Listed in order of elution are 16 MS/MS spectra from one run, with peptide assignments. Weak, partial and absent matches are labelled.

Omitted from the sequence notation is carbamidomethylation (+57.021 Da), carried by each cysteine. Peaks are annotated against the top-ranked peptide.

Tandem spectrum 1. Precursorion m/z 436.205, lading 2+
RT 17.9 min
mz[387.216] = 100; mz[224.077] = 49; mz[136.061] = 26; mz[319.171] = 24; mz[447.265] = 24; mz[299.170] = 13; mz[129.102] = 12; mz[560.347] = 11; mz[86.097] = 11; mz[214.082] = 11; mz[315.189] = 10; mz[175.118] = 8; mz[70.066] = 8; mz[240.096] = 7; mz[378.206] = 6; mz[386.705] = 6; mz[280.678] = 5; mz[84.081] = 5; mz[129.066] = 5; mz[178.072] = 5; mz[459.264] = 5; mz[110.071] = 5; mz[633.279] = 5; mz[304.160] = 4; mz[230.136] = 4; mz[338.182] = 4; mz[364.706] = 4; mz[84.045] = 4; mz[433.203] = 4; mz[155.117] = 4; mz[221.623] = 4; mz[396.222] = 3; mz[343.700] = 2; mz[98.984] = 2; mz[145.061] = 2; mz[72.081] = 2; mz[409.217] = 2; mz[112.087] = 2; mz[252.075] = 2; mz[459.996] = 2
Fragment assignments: 175.118: y1 | 319.171: y3 | 447.265: y4 | 560.347: y5 | 280.678: y5^2+ | 145.061: b2 | 315.189: y6-98^2+ | 343.700: y7-98^2+ | 214.082: b3-98 | 387.216: parent-98^2+ | 84.081: K-17 immonium | 86.097: L/I immonium | 112.087: R-17 immonium
Possible identities:
1. SGS[+79.9663]IKGSR, very strong
Monoisotopic mass: 870.3960 Da; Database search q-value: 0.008

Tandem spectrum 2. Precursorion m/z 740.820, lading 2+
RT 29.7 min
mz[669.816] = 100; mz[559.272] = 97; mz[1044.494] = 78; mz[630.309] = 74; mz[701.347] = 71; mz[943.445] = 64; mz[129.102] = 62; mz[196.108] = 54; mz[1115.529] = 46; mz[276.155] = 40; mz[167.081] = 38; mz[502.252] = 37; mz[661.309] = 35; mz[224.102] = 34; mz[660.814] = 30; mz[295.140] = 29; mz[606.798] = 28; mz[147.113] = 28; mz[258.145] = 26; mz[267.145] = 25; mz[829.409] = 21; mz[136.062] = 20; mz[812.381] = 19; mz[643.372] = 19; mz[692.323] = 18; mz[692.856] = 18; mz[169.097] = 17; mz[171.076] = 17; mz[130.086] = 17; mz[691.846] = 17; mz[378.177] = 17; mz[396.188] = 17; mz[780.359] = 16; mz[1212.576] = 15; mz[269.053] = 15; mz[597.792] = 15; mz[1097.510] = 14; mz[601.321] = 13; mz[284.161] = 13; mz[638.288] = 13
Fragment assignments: 147.113: y1 | 276.155: y2 | 502.252: y4 | 559.272: y5 | 630.309: y6 | 701.347: y7 | 829.409: y8 | 943.445: y9 | 1044.494: y10 | 1115.529: y11 | 1212.576: y12 | 606.798: y12^2+ | 269.053: b2 | 129.102: y1-18 | 130.086: y1-17 | 258.145: y2-18 | 812.381: y8-17 | 1097.510: y11-18 | 597.792: y12-18^2+ | 171.076: b2-98 | 169.097: internal-PA
Possible identities:
1. TS[+79.9663]PATNQAAGPEEK, strong
Monoisotopic mass: 1479.6243 Da; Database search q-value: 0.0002; Species: Macaca mulatta

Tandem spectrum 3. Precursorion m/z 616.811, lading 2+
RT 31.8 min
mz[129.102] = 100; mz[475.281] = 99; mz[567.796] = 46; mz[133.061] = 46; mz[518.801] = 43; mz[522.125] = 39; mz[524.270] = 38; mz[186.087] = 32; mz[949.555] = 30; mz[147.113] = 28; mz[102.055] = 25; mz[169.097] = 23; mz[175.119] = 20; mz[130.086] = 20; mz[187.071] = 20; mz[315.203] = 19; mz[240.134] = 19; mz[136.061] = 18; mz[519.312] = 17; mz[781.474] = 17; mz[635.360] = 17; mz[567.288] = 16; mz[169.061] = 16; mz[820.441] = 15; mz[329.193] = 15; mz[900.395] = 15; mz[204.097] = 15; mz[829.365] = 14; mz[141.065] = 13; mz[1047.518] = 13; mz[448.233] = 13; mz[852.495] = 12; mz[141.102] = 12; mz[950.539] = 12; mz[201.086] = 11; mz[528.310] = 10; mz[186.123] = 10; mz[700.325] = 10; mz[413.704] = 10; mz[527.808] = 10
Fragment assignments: 147.113: y1 | 315.203: y3 | 524.270: y10^2+ | 186.087: b2 | 129.102: y1-18 | 130.086: y1-17 | 781.474: y8-98 | 949.555: y10-98 | 475.281: y10-98^2+ | 169.061: b2-17 | 820.441: b9-98 | 240.134: internal-PAA
Possible identities:
1. ANPAAVRAS[+79.9663]PAK, strong
Monoisotopic mass: 1231.6074 Da; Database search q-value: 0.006; Species: Macaca mulatta

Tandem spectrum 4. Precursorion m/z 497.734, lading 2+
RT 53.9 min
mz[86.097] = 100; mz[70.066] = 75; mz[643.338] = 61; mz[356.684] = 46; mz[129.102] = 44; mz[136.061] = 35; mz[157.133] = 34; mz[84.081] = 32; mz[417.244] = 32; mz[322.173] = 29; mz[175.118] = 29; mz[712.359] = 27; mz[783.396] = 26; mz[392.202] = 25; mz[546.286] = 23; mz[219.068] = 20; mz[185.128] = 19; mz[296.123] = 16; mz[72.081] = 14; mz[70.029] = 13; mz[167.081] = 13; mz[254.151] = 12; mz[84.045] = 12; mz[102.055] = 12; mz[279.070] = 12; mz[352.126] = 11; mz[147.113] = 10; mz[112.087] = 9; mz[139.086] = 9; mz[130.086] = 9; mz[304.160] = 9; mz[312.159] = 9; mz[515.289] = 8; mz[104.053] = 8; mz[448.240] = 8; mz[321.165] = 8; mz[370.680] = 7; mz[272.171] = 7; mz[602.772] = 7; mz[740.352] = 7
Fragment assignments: 175.118: y1 | 304.160: y2 | 417.244: y3 | 546.286: y4 | 643.338: y5 | 322.173: y5^2+ | 185.128: b2 | 352.126: b3 | 712.359: y6-98 | 356.684: y6-98^2+ | 783.396: y7-98 | 392.202: y7-98^2+ | 254.151: b3-98 | 157.133: a2 | 70.066: P immonium | 84.045: E-18 immonium | 86.097: L/I immonium | 102.055: E immonium | 112.087: R-17 immonium
Possible identities:
1. LAS[+79.9663]PELER, very strong
Monoisotopic mass: 993.4532 Da; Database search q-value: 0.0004

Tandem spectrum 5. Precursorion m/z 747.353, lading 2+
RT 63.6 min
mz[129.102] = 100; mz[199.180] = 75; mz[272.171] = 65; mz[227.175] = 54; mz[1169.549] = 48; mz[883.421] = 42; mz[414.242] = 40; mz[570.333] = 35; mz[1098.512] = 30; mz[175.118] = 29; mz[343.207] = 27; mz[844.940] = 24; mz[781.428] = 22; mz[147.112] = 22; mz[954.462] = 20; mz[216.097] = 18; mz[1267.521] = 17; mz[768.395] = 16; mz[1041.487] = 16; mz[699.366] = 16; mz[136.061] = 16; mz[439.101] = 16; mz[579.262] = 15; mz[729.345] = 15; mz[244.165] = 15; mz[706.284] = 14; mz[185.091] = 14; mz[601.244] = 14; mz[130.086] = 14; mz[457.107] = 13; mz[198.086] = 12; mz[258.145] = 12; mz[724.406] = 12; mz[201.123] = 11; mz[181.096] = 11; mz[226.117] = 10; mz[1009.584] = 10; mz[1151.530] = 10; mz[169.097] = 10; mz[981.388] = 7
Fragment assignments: 175.118: y1 | 272.171: y2 | 343.207: y3 | 414.242: y4 | 570.333: y6 | 1267.521: y13 | 227.175: b2 | 981.388: b10 | 768.395: y8-98 | 954.462: y10-98 | 1041.487: y11-98 | 1098.512: y12-98 | 1169.549: y13-98 | 883.421: b10-98 | 199.180: a2 | 169.097: internal-AP | 198.086: internal-AGS-18 | 216.097: internal-AGS
Possible identities:
1. ILAGSADS[+79.9663]EGVAAPR, very strong
Monoisotopic mass: 1492.6923 Da; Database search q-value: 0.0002

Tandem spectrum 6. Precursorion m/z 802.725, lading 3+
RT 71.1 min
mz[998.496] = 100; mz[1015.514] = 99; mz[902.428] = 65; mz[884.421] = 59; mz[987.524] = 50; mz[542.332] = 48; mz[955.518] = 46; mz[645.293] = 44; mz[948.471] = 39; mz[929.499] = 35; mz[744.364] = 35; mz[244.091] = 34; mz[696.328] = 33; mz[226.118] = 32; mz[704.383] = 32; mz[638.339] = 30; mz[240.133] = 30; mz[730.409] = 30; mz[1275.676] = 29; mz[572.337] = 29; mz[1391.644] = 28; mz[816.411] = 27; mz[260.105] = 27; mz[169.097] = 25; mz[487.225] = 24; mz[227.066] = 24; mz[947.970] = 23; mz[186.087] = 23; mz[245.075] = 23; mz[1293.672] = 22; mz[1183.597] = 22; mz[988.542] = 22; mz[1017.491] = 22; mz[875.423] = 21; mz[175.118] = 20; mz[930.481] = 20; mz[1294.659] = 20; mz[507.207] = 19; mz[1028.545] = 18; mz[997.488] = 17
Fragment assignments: 542.332: y5 | 730.409: y7 | 955.518: y9 | 1391.644: y13 | 696.328: y13^2+ | 487.225: b5 | 645.293: b7 | 744.364: b8 | 902.428: b10 | 1015.514: b11 | 1183.597: b13 | 1293.672: y13-98 | 884.421: b10-18 | 997.488: b11-18 | 998.496: b11-17 | 987.524: a11 | 169.097: internal-PA | 226.118: internal-PQ | 244.091: internal-GAD
Possible identities:
1. SRGADSAVGTLPATS[+79.9663]PQSTPVQAK, strong
Monoisotopic mass: 2405.1588 Da; Species: Macaca mulatta

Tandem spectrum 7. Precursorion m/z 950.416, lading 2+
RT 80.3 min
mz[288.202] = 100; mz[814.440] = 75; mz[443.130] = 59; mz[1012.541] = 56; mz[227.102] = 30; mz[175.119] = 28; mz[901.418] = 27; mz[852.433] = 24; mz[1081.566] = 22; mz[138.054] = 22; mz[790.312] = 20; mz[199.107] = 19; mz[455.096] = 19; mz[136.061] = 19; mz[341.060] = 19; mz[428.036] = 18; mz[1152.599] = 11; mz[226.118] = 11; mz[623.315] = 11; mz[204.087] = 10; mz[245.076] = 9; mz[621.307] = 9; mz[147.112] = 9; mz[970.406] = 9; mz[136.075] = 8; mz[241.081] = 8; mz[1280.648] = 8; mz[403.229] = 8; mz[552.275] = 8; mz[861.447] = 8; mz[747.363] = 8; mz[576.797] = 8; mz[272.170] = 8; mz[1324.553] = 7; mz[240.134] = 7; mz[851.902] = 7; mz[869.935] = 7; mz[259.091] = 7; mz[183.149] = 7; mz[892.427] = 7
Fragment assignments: 175.119: y1 | 288.202: y2 | 403.229: y3 | 814.440: y8 | 1012.541: y10 | 1081.566: y11-98 | 1152.599: y12-98 | 1280.648: y14-98 | 552.275: b7-98 | 623.315: b8-98 | 790.312: b9-98 | 183.149: a2 | 901.418: parent-98^2+ | 199.107: internal-PT
Possible identities:
1. LPS[+79.9663]GSGAAS[+79.9663]PTPGSAVDIR, weak
2. LPSGS[+79.9663]GAAS[+79.9663]PTPGSAVDIR, very weak
Species: Macaca mulatta

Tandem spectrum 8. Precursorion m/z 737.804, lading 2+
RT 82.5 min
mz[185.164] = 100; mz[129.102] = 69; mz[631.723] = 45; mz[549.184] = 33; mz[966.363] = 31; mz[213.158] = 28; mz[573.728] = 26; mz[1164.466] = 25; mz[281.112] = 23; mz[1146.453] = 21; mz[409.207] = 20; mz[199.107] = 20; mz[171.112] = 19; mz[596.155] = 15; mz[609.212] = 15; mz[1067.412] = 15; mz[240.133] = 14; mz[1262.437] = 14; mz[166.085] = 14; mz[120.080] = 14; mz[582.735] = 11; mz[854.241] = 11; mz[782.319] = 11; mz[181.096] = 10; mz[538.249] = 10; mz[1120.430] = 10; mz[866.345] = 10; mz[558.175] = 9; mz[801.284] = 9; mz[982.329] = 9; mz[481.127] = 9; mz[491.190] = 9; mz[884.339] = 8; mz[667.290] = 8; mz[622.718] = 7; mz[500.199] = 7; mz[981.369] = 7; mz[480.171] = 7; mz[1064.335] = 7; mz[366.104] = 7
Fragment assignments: 166.085: y1 | 281.112: y2 | 409.207: y3 | 538.249: y4 | 667.290: y5 | 782.319: y6 | 1064.335: y8 | 1262.437: y10 | 631.723: y10^2+ | 213.158: b2 | 966.363: y8-98 | 1067.412: y9-98 | 1164.466: y10-98 | 582.735: y10-98^2+ | 622.718: y10-18^2+ | 185.164: a2 | 171.112: internal-PT-28 | 181.096: internal-PT-18 | 199.107: internal-PT | 366.104: internal-PTS[+79.9663] | 481.127: internal-PTS[+79.9663]D | 596.155: internal-PTS[+79.9663]DD | 120.080: F immonium
Possible identities:
1. VLPTS[+79.9663]DDEEKDF, very strong
Monoisotopic mass: 1473.5912 Da; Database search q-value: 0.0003; Species: Macaca mulatta

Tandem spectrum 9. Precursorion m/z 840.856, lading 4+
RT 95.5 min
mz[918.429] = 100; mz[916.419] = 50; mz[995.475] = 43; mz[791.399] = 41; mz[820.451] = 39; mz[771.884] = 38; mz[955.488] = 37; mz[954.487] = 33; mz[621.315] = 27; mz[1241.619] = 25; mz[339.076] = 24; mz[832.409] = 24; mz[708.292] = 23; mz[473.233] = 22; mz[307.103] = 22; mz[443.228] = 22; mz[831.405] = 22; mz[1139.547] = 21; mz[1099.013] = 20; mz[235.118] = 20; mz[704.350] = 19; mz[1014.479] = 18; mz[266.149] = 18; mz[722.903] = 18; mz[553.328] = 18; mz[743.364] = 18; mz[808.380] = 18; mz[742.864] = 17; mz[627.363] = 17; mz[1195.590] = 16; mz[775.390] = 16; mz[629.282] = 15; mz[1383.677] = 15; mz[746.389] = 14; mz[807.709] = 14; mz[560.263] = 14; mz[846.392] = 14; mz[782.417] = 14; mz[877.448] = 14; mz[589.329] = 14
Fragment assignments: 589.329: y5 | 704.350: y6 | 832.409: y7 | 995.475: y8 | 1195.590: y10 | 1383.677: y12 | 742.864: y13^2+ | 808.380: y14^2+ | 916.419: y16^2+ | 1014.479: y18^2+ | 473.233: b4 | 560.263: b5 | 443.228: y4-18 | 629.282: b6-98 | 743.364: y13^2+ iso1
Possible identities:
1. SEKQSS[+79.9663]PDQVS[+79.9663]PVSEMTSTSLYQDKQEGK, strong
Monoisotopic mass: 3359.4153 Da; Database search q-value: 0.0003

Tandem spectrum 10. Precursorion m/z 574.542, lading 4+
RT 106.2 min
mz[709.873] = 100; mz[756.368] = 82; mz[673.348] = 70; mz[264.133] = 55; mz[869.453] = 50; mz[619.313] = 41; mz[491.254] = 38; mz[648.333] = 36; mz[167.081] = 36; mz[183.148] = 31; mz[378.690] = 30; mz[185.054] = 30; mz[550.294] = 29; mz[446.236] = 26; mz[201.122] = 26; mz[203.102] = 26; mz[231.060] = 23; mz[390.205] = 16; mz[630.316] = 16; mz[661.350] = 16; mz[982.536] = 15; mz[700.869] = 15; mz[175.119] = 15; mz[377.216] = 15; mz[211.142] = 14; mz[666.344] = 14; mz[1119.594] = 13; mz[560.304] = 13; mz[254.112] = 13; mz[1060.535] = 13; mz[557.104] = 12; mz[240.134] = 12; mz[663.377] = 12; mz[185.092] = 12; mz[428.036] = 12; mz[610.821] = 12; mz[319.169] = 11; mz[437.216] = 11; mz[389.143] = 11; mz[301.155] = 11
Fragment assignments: 175.119: y1 | 319.169: y3 | 390.205: y4 | 491.254: y5 | 619.313: y6 | 756.368: y7 | 378.690: y7^2+ | 869.453: y8 | 982.536: y9 | 1119.594: y10 | 560.304: y10^2+ | 610.821: y11^2+ | 661.350: y12^2+ | 709.873: y13^2+ | 203.102: b2 | 301.155: y6-18^2+ | 700.869: y13-18^2+ | 185.092: b2-18 | 666.344: b7-98 | 183.148: internal-PL-28 | 201.122: internal-LS | 211.142: internal-PL | 550.294: internal-PTTHL | 663.377: internal-PTTHLI
Possible identities:
1. TTS[+79.9663]PPLSIPTTHLIHQTAGSR, weak
2. TTSPPLS[+79.9663]IPTTHLIHQTAGSR, very weak

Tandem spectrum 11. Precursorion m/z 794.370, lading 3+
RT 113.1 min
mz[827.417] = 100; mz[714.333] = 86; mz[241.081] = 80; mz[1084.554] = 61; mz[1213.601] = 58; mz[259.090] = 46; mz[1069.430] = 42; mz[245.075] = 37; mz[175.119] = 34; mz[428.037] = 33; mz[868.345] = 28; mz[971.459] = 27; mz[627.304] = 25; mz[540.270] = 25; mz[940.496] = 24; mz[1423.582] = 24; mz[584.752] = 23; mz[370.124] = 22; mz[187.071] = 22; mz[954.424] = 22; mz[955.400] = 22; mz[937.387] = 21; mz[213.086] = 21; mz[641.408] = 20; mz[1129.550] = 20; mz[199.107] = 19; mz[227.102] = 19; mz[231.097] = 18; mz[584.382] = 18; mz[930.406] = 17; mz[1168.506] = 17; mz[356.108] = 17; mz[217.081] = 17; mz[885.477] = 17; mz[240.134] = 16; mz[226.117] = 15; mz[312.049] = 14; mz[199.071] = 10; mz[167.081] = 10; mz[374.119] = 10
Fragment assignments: 175.119: y1 | 540.270: y4 | 627.304: y5 | 714.333: y6 | 827.417: y7 | 940.496: y8 | 1084.554: y10 | 1213.601: y11 | 868.345: b8 | 1069.430: b10 | 1168.506: b11 | 584.752: b11^2+ | 937.387: b9-18 | 971.459: b10-98 | 1423.582: b14-18 | 187.071: internal-EG | 199.071: internal-ES-18 | 217.081: internal-ES
Possible identities:
1. RSS[+79.9663]AGSLESNVEGSIISSPHMR, very weak
2. RS[+79.9663]SAGSLESNVEGSIISSPHMR, very weak
3. RSSAGS[+79.9663]LESNVEGSIISSPHMR, very weak

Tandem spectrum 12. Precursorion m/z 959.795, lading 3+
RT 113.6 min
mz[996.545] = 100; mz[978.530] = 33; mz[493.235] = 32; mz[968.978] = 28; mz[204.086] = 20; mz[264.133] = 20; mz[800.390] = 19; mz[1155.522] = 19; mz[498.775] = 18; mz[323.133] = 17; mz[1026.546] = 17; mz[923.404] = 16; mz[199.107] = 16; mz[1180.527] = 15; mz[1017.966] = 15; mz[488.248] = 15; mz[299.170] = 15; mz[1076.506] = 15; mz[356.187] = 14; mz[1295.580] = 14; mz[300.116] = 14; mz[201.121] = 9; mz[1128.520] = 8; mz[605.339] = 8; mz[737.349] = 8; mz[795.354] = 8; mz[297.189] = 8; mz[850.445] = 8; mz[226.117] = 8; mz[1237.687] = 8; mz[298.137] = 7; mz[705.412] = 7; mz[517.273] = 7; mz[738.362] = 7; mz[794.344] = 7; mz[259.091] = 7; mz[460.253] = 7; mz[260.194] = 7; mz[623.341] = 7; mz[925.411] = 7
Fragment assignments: 260.194: y2 | 705.412: y7 | 996.545: y10 | 498.775: y10^2+ | 1237.687: y12 | 1017.966: y19^2+ | 299.170: b3 | 356.187: b4 | 623.341: b7 | 1295.580: b13 | 978.530: y10-18 | 968.978: y19-98^2+ | 493.235: b6-17 | 605.339: b7-18 | 199.107: internal-PT | 201.121: internal-SL | 226.117: internal-QP | 488.248: internal-PGLGY
Possible identities:
1. GLQGPGLGYPTSS[+79.9663]TEDLQPGHSSASLIK, very weak
2. GLQGPGLGYPTS[+79.9663]STEDLQPGHSSASLIK, very weak
3. GLQGPGLGYPTSST[+79.9663]EDLQPGHSSASLIK, very weak
4. GLQGPGLGYPT[+79.9663]SSTEDLQPGHSSASLIK, very weak

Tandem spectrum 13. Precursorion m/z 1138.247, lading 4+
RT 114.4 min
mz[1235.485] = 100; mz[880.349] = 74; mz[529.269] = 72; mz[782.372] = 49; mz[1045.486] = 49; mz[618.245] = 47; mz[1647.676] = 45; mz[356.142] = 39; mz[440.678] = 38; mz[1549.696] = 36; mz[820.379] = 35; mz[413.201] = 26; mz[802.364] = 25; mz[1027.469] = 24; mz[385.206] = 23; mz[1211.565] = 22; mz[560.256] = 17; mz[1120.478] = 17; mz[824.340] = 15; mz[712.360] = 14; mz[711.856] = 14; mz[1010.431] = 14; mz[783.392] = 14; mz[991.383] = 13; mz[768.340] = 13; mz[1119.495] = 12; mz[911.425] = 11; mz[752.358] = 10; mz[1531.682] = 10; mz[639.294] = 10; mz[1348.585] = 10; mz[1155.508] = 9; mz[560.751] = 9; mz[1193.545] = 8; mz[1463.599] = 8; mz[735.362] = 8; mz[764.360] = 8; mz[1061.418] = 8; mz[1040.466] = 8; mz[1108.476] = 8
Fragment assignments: 529.269: y4 | 880.349: y7 | 440.678: y7^2+ | 1235.485: y10 | 618.245: y10^2+ | 1463.599: y12 | 1647.676: y14 | 824.340: y14^2+ | 820.379: b7 | 1045.486: b9 | 1120.478: b20^2+ | 782.372: y7-98 | 991.383: y8-18 | 1040.466: y9-98 | 1549.696: y14-98 | 802.364: b7-18 | 1027.469: b9-18 | 1211.565: b11-98 | 356.142: internal-PEE | 413.201: internal-PSDL | 639.294: internal-PSDLPE
Possible identities:
1. EFQTGKEPQPS[+79.9663]PPAQETGYSTLAQSYPSDLPEEPSS[+79.9663]PQER, weak
2. EFQTGKEPQPS[+79.9663]PPAQETGYSTLAQSYPSDLPEEPS[+79.9663]SPQER, very weak
3. EFQTGKEPQPSPPAQETGY[+79.9663]STLAQSYPSDLPEEPSS[+79.9663]PQER, very weak

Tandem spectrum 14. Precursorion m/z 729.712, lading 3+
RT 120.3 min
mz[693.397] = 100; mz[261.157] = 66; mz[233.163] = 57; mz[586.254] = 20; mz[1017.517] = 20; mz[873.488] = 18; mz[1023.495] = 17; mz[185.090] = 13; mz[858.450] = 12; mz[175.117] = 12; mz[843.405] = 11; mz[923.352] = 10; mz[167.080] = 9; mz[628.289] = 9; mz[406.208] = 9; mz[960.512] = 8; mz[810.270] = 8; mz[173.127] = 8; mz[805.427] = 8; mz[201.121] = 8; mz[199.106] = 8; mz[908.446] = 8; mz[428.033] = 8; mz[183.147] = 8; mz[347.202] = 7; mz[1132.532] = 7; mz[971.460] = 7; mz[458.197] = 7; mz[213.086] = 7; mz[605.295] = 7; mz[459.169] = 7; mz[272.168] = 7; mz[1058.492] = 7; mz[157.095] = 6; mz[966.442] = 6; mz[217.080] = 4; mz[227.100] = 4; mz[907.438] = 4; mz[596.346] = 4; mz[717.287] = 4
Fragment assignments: 175.117: y1 | 272.168: y2 | 596.346: y5 | 693.397: y6 | 347.202: y6^2+ | 971.460: y8 | 1058.492: y9 | 907.438: y17^2+ | 605.295: y17^3+ | 261.157: b2 | 873.488: y8-98 | 960.512: y9-98 | 858.450: y17-98^2+ | 233.163: a2 | 157.095: internal-PS-28 | 167.080: internal-PS-18 | 173.127: internal-SL-28 | 185.090: internal-PS | 201.121: internal-SL
Possible identities:
1. IFLPSGSLADKSPT[+79.9663]PPNLPR, strong
2. IFLPSGSLADKS[+79.9663]PTPPNLPR, very weak
Monoisotopic mass: 2186.1137 Da; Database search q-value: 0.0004; Species: Macaca mulatta

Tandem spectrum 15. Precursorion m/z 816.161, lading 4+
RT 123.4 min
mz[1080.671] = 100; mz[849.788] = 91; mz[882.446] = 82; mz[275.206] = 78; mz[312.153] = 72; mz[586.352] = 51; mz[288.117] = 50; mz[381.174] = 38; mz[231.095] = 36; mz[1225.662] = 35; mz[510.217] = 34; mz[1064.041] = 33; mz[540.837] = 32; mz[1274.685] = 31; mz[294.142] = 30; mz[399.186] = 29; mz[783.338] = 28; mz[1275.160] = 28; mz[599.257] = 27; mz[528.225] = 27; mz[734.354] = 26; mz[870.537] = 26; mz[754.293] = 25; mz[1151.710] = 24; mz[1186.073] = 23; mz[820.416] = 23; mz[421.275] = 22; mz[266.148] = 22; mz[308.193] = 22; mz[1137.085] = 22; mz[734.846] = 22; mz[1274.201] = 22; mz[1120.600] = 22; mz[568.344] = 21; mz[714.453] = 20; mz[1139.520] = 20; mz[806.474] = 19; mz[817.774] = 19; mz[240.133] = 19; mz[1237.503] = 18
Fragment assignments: 275.206: y2 | 586.352: y5 | 714.453: y6 | 870.537: y8 | 1080.671: y10 | 540.837: y10^2+ | 1151.710: y11 | 882.446: y23^3+ | 231.095: b2 | 568.344: y5-18 | 1064.041: y19-98^2+ | 1120.600: y20-98^2+ | 1225.662: y22-98^2+ | 312.153: b3-18 | 399.186: b4-18 | 528.225: b5-18 | 599.257: b6-18 | 266.148: internal-APP | 288.117: internal-SEA | 308.193: internal-PPL | 421.275: internal-PPLL
Possible identities:
1. ETVSEAPPLLFS[+79.9663]DEEEKEAPLGVKPVDKK, strong
Monoisotopic mass: 3260.6105 Da; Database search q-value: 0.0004

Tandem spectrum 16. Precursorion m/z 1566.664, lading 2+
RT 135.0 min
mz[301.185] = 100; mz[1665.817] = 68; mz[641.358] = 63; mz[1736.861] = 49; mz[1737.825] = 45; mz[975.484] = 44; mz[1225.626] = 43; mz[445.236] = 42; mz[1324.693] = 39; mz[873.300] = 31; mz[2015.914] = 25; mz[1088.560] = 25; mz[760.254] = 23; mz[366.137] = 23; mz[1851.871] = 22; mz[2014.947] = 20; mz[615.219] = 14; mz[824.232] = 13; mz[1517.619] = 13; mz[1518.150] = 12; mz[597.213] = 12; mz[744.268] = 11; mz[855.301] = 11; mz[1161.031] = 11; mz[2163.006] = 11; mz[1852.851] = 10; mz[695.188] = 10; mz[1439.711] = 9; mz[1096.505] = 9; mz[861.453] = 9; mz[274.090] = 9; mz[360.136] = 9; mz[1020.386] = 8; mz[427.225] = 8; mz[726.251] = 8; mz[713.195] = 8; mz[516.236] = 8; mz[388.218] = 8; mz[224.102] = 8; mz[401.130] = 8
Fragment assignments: 301.185: y3 | 388.218: y4 | 445.236: y5 | 641.358: y7 | 861.453: y9 | 975.484: y11 | 1088.560: y12 | 1225.626: y13 | 1324.693: y14 | 1439.711: y15 | 1665.817: y17 | 1736.861: y18 | 1851.871: y19 | 2014.947: y20 | 713.195: b6 | 427.225: y5-18 | 615.219: b6-98 | 695.188: b6-18 | 744.268: b7-98 | 824.232: b7-18 | 873.300: b8-98 | 1020.386: b9-98 | 360.136: internal-TEE
Possible identities:
1. [+42.0106]-ASES[+79.9663]DTEEFYDAPEDVHLGGGYPVGSPGK, weak
2. [+42.0106]-AS[+79.9663]ESDTEEFYDAPEDVHLGGGYPVGSPGK, very weak
3. [+42.0106]-ASESDT[+79.9663]EEFYDAPEDVHLGGGYPVGSPGK, very weak
Species: Macaca mulatta

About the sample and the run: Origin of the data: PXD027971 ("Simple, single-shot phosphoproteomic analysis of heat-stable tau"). Species listed for the study: Macaca mulatta and Rattus norvegicus. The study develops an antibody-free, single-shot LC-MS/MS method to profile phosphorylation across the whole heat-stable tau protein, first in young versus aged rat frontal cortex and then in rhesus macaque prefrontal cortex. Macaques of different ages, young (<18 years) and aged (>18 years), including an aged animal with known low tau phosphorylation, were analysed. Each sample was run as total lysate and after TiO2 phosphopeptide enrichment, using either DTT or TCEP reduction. Proteins were proteolysed with trypsin. Instrument for these spectra: Q Exactive.